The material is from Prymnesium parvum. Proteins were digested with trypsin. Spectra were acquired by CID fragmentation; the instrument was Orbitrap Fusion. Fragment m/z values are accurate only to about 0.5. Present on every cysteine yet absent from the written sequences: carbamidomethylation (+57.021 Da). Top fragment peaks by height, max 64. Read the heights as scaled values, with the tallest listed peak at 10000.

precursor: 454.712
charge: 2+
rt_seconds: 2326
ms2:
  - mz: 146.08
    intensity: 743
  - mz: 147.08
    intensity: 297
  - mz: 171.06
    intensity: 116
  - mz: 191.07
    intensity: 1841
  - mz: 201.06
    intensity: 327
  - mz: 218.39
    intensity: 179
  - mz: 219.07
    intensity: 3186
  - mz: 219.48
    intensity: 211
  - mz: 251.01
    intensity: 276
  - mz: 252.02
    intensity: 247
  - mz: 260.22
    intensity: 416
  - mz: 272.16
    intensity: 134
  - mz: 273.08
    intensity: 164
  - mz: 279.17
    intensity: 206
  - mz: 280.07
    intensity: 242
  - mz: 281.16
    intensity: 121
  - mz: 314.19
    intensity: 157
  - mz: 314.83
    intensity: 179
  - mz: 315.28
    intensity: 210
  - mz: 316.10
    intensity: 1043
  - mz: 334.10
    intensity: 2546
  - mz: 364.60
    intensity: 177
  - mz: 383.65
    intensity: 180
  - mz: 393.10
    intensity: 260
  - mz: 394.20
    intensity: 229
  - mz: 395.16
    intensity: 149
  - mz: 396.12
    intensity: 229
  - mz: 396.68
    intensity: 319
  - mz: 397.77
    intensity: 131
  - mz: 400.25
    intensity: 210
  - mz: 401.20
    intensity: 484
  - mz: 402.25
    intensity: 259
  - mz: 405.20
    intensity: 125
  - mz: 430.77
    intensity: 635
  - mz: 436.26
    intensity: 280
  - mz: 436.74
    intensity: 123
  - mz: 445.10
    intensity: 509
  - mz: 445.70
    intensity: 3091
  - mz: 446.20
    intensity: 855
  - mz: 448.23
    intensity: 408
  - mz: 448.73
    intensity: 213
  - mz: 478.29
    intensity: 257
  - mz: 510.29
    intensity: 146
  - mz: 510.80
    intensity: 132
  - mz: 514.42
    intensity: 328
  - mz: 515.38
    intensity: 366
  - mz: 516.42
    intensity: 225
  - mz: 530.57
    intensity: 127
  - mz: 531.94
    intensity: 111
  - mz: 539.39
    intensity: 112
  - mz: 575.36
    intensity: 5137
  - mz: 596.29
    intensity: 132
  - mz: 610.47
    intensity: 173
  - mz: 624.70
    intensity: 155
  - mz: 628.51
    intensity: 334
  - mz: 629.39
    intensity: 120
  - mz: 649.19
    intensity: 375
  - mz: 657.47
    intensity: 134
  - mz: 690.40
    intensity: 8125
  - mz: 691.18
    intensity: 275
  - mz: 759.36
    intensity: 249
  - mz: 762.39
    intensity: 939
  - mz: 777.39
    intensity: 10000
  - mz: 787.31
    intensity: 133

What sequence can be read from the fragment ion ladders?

Since the precursor at m/z 454.712 has charge 2+, its neutral mass is 907.409 Da.

y series from the C-terminal end, starting value H2O + H+ (19.018):
y1 147.08: +128.06 = K/Q
y2 260.22: +113.14 = L/I
y4 478.29: +218.07 = a gap that could be A + F, or A + M(+15.99), or M + S
y5 575.36: +97.07 = P
y6 690.40: +115.04 = D
y7 777.39: +86.99 = S
The gap from the last y ion to the whole peptide (MH+) is 131.03, which corresponds to M

From a start of one proton (1.007), the b ions read from the N-terminal end:
b2 219.07: +218.06 = a gap that could be A + F, or A + M(+15.99), or M + S
b3 334.10: +115.03 = D
b? 649.19: +315.09 = a gap that could be E + W
b? 762.39: +113.20 = L/I
From the end of the b ladder to the whole peptide (MH+, less water): 128.02 = K/Q

Together the steps give MSDP{218.07}L(K/Q), with each open stretch written as its mass. Mass does not tell L from I, so L stands for either.

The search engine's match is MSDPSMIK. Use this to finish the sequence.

218.07 = SM (calculated 218.073)
The whole peptide comes to 907.414 Da, against 907.409 measured.

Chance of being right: 0.99
Marked peaks: 147.08: y1, 260.22: y2, 478.29: y4, 575.36: y5, 690.40: y6, 777.39: y7, 219.07: b2, 334.10: b3, 649.19: b6, 762.39: b7, 759.36: y7-H2O, 201.06: b2-H2O, 316.10: b3-H2O, 191.07: a2, 445.70: precursor-H2O^2